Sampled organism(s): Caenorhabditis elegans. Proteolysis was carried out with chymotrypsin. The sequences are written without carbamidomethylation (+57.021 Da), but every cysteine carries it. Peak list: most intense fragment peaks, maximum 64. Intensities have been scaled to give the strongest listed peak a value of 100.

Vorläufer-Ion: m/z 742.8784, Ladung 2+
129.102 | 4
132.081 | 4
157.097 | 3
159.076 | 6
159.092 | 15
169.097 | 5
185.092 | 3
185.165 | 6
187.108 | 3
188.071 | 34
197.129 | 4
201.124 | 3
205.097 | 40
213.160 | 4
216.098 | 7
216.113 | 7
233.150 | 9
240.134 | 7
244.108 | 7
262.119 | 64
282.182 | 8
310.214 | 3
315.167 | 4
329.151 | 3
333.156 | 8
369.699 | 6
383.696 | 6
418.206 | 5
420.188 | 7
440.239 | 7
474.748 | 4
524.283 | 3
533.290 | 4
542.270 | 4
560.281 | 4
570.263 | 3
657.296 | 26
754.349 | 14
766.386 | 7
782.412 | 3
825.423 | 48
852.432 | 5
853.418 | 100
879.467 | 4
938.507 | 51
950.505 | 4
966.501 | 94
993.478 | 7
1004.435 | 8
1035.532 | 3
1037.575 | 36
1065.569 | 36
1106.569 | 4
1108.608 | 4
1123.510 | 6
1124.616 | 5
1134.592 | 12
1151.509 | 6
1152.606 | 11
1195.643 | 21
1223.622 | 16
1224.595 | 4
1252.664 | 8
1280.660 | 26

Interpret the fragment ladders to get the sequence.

Since the precursor at m/z 742.8784 has charge 2+, its neutral mass is 1483.742 Da.

The y ions, taken from the C-terminus, build up from water plus a proton (19.018):
y1 205.097: +186.079 = W
y2 262.119: +57.022 = G
y3 333.156: +71.037 = A
y4 420.188: +87.032 = S
The last y ion falls 1064.56 short of MH+, which corresponds to unidentified residues

b series, read from the N-terminus, starting from a proton (1.007):
b2 185.092: +184.085 = a gap that may be P + S (this step gives no order)
b ion 542.270: +357.178 = unidentified residues
b ion 657.296: +115.026 = D
b ion 754.349: +97.053 = P
b ion 853.418: +99.069 = V
b ion 966.501: +113.083 = L/I
b ion 1065.569: +99.068 = V
b ion 1152.606: +87.037 = S
b ion 1280.660: +128.054 = a gap that may be Q, or A + G (this step gives no order)
The whole peptide (MH+ - H2O) lies 186.08 above the last b ion, matching W

Combined: <184.085><357.178>DPVLVSAGW. These steps give only the mass of each gap. I and L are not distinguished.

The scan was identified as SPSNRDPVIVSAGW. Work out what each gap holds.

Gap 184.085 -> SP (184.085)
Gap 357.178 -> SNR (357.176)
Total: 1483.742 Da calculated, 1483.742 Da from the precursor.

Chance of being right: 0.99
Assigned peaks: a2 = 157.097; int(SA) = 159.076; W immonium = 159.092; int(VS-H2O) = 169.097; b2 = 185.092; int(VI-CO) = 185.165; int(VS) = 187.108; int(PV) = 197.129; y1 = 205.097; int(VI) = 213.160; int(SAG) = 216.098; y2-H2O = 244.108; y2 = 262.119; int(PVI) = 310.214; int(VSAG) = 315.167; y3 = 333.156; b8-H2O 2+ = 418.206; y4 = 420.188; b9-H2O 2+ = 474.748; b10-H2O 2+ = 524.283; b10 2+ = 533.290; b5 = 542.270; int(PSNRD) = 570.263; b6 = 657.296; b7 = 754.349; a8 = 825.423; b8 = 853.418; a9 = 938.507; b9 = 966.501; a10 = 1037.575; b10 = 1065.569; b11-H2O = 1134.592; b11 = 1152.606; a13 = 1252.664; b13 = 1280.660